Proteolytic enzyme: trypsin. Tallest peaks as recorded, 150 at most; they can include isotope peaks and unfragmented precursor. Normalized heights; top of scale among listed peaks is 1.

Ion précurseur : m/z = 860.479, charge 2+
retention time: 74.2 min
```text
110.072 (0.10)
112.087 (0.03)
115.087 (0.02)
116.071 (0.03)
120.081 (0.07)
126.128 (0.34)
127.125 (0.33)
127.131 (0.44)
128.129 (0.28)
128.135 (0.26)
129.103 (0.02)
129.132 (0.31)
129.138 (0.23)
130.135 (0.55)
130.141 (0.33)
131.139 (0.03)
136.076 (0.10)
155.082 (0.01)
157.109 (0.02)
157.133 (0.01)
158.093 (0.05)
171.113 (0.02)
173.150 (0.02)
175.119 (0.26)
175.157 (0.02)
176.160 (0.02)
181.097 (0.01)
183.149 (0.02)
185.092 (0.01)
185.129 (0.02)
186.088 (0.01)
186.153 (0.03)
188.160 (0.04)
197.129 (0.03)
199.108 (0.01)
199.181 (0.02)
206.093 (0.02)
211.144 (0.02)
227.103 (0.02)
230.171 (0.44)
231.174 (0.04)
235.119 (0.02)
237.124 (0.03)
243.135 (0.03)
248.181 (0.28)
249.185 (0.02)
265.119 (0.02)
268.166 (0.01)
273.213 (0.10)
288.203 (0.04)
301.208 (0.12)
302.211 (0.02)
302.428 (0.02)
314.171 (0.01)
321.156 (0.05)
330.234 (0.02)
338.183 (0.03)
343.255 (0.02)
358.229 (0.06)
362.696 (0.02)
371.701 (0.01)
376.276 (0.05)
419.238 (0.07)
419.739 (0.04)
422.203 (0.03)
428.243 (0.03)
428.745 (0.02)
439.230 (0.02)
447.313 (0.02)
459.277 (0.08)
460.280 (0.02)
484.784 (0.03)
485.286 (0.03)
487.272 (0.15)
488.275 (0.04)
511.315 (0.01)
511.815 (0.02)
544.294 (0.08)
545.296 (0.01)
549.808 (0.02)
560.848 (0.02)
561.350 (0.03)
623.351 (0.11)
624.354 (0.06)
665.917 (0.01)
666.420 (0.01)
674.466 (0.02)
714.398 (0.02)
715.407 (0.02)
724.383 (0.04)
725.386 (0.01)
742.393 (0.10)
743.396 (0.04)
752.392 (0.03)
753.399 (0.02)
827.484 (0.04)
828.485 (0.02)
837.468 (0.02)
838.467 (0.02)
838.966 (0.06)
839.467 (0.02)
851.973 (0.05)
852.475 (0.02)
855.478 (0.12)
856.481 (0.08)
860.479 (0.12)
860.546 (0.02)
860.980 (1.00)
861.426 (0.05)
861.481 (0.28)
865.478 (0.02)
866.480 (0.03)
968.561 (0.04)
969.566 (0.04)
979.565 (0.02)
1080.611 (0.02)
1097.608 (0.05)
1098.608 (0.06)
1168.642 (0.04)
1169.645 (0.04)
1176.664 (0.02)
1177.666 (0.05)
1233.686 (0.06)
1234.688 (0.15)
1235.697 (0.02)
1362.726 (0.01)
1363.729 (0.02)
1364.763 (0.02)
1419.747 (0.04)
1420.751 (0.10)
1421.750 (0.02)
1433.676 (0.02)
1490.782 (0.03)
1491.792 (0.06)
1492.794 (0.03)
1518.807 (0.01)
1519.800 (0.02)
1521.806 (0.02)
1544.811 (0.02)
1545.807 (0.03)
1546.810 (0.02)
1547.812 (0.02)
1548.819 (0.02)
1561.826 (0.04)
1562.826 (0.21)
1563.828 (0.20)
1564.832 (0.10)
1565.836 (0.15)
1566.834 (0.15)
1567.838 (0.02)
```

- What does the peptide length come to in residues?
  14 residues in total.

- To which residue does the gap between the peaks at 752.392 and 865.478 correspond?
  Spacing 113.086 -> leucine or isoleucine (L/I), residue mass 113.084.

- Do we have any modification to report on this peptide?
  Yes, the peptide carries a TMT 6/10/11-plex tag on the N-terminus.

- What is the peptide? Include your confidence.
  [TMT6plex]-AGEGPTLIEALTYR
Chance of being right: 0.99
Other possibilities: none

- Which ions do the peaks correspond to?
  tag reporter at 130.135, intact tag at 230.171, tag reporter at 127.131, tag reporter at 126.128, tag reporter at 130.141, tag reporter at 127.125, tag reporter at 129.132, tag reporter at 128.129, y1 at 175.119, tag reporter at 128.135, tag reporter at 129.138, b3 at 487.272, b7 at 855.478, precursor^2 at 860.479, b1 at 301.208, y5 at 623.351, imm. Y at 136.076, a1 at 273.213, b6 at 742.393, a3 at 459.277, b4 at 544.294, b7 isotope at 856.481, y11 at 1233.686, y5 isotope at 624.354, b2 at 358.229, b9 isotope at 1098.608, precursor-NH3^2 at 851.973, y1-NH3 at 158.093, b9 at 1097.608, y2-NH3 at 321.156, b10 isotope at 1169.645, b10 at 1168.642, y13 at 1419.747, b6 isotope at 743.396, b8 at 968.561, b6-H2O at 724.383, b3 isotope at 488.275, intact tag isotope at 231.174, a7 at 827.484, b8 isotope at 969.566, y2 at 338.183, imm. R-NH3 at 112.087, y6 at 752.392, tag reporter at 131.139, y3-NH3 at 422.203, a6 at 714.398, a2 at 330.234, y10 at 1176.664, a6 isotope at 715.407, y3 at 439.230, y7 at 865.478, a7 isotope at 828.485, y6 isotope at 753.399, precursor-NH3^2 isotope at 852.475, b7-H2O at 837.468, a3 isotope at 460.280, y12 isotope at 1363.729, b1 isotope at 302.211, b12-H2O at 1364.763, y1-H2O at 157.109, internal IEA at 314.171, b6-H2O isotope at 725.386, y12 at 1362.726, b4 isotope at 545.296

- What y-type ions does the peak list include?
  y1, y2, y3, y5, y6, y7, y10, y11, y12 and y13.

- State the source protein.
  Pyruvate dehydrogenase E1 component subunit alpha (pdhA, Q31LU5), residues 247 to 260.

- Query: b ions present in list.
  b1, b2, b3, b4, b6, b7, b8, b9 and b10.